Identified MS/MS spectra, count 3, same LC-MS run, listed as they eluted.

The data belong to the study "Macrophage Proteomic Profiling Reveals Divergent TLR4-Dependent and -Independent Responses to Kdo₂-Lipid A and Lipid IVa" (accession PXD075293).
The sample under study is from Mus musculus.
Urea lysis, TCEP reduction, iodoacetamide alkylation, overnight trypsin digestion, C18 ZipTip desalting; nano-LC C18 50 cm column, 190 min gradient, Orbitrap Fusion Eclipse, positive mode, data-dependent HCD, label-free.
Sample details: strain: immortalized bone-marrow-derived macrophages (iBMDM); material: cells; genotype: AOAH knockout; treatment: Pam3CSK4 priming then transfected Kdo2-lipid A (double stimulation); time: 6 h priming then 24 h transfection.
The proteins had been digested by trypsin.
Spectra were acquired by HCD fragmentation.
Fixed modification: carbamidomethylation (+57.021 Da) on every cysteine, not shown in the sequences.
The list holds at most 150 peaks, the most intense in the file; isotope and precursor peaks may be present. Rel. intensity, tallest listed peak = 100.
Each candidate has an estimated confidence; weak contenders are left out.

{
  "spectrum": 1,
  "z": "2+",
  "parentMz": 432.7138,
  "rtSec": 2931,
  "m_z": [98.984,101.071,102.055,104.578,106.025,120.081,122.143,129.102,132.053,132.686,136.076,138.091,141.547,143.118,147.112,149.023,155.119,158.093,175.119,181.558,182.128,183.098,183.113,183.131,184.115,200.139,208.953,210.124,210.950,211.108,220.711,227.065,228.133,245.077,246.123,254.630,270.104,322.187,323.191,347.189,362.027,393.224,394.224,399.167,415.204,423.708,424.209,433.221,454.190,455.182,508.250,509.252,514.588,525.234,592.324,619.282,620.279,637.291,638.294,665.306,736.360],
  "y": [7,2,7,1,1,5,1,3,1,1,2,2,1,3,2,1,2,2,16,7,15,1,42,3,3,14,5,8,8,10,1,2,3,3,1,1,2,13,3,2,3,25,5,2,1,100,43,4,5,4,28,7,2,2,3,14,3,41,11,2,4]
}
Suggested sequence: QVEDAFR
Confidence in the match: secure
Modifications: none
Bond coverage: 6 of 6
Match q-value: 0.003
Interpreted peaks:
- y1 +R, 175.119
- y2 +F, 322.187
- y3 +A, 393.224
- y4 +D, 508.250
- y4^2, 254.630
- y5 +E, 637.291
- y6 +V, 736.360
- b2 +QV, 228.133
- y1-NH3, 158.093
- y5-H2O, 619.282
- b2-H2O, 210.124
- b2-NH3, 211.108
- b4-H2O, 454.190
- b5-H2O, 525.234
- a1, 101.071
- a2, 200.139
- prec-H2O^2, 423.708
- ED-H2O internal, 227.065
- ED internal, 245.077
- E immonium, 102.055
- F immonium, 120.081
- y2 isotope, 323.191
- y3 isotope, 394.224
- prec-H2O^2 isotope, 424.209
- y4 isotope, 509.252
- y5 isotope, 638.294

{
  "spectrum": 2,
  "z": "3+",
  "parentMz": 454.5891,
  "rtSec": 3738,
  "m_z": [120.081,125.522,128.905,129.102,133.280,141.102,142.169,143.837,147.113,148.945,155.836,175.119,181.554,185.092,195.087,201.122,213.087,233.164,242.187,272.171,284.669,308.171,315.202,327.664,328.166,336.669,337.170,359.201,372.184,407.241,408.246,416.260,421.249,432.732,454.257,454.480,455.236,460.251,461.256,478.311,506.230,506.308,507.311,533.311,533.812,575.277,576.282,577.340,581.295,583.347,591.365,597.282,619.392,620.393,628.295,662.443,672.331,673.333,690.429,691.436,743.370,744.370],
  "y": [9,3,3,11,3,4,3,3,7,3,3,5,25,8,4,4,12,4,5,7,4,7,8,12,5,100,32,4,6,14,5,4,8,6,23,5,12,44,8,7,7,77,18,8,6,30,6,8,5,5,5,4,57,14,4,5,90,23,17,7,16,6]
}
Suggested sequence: HGLVVIAPDTSPR
Confidence in the match: secure
Modifications: none
Bond coverage: 11 of 12
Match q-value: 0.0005
Interpreted peaks:
- y1 +R, 175.119
- y2 +P, 272.171
- y3 +S, 359.201
- y4 +T, 460.251
- y5 +D, 575.277
- y6 +P, 672.331
- y6^2, 336.669
- y7 +A, 743.370
- y7^2, 372.184
- b2 +HG, 195.087
- b3 +L, 308.171
- b4 +V, 407.241
- b5 +V, 506.308
- b6 +I, 619.392
- b7 +A, 690.429
- y6-H2O^2, 327.664
- a5, 478.311
- SP internal, 185.092
- PD internal, 213.087
- y6-H2O^2 isotope, 328.166
- y6^2 isotope, 337.170
- b4 isotope, 408.246
- y4 isotope, 461.256
- b5 isotope, 507.311
- y5 isotope, 576.282
- b6 isotope, 620.393
- y6 isotope, 673.333
- b7 isotope, 691.436
- y7 isotope, 744.370

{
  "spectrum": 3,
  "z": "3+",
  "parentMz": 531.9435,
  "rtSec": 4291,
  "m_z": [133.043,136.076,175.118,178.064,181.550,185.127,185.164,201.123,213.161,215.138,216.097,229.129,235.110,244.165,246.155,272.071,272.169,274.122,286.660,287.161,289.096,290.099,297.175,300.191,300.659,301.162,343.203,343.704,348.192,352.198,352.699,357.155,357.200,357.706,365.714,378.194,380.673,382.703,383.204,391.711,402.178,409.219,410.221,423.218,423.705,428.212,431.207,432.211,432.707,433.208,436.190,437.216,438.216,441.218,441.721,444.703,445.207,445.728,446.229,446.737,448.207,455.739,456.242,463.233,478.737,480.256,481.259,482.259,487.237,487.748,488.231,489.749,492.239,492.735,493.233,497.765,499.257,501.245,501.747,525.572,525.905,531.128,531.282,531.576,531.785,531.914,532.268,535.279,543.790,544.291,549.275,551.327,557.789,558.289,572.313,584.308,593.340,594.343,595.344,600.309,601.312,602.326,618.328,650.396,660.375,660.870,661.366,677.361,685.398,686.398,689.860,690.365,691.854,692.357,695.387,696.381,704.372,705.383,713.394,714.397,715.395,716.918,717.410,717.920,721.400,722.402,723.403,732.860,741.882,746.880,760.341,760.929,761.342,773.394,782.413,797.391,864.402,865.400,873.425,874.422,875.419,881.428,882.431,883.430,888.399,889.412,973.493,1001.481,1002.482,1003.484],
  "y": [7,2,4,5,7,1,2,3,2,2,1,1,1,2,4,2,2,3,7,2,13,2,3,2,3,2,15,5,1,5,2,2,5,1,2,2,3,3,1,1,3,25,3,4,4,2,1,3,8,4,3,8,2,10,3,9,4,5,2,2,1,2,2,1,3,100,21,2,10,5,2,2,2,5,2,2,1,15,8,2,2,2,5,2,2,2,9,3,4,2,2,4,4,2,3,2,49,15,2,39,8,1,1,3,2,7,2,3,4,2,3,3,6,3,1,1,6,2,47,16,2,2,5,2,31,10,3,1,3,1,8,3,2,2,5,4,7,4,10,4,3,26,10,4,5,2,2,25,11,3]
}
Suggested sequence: TNRDIICQIAYAR
Confidence in the match: secure
Modifications: only the fixed ones
Bond coverage: 10 of 12
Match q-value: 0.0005
Interpreted peaks:
- y1 +R, 175.118
- y2 +A, 246.155
- y3 +Y, 409.219
- y4 +A, 480.256
- y5 +I, 593.340
- y5^2, 297.175
- y6 +Q, 721.400
- y7 +C, 881.428
- y7^2, 441.218
- y8^2 +I, 497.765
- y11^2 +RDI, 689.860
- y12^2 +N, 746.880
- b2 +TN, 216.097
- b5 +RDI, 600.309
- b5^2, 300.659
- b6 +I, 713.394
- b6^2, 357.200
- b7 +C, 873.425
- b7^2, 437.216
- b8 +Q, 1001.481
- b8^2, 501.245
- b9^2 +I, 557.789
- y2-NH3, 229.129
- y4-NH3, 463.233
- y6-NH3, 704.372
- y7-NH3, 864.402
- y7-NH3^2, 432.707
- b4-H2O^2, 235.110
- b6-H2O, 695.387
- b6-H2O^2, 348.192
- b7-H2O^2, 428.212
- b8-H2O^2, 492.239
- b8-NH3^2, 492.735
- b9-NH3^2, 549.275
- a5, 572.313
- a6, 685.398
- a8, 973.493
- IA internal, 185.127
- IC internal, 274.122
- CQ internal, 289.096
- ICQ internal, 402.178
- C(cam) immonium, 133.043
- Y immonium, 136.076
- CQ internal isotope, 290.099
- b5^2 isotope, 301.162
- y3 isotope, 410.221
- y7-NH3^2 isotope, 433.208
- y7^2 isotope, 441.721
- y4 isotope, 481.259
- y4 2nd isotope, 482.259
- b8-NH3^2 isotope, 493.233
- b8^2 isotope, 501.747
- b9^2 isotope, 558.289
- y5 isotope, 594.343
- y5 2nd isotope, 595.344
- b5 isotope, 601.312
- a6 isotope, 686.398
- y11^2 isotope, 690.365
- b6 isotope, 714.397
- b6 2nd isotope, 715.395
- y6 isotope, 722.402
- y6 2nd isotope, 723.403
- y7-NH3 isotope, 865.400
- b7 isotope, 874.422
- b7 2nd isotope, 875.419
- y7 isotope, 882.431
- y7 2nd isotope, 883.430
- b8 isotope, 1002.482
- b8 2nd isotope, 1003.484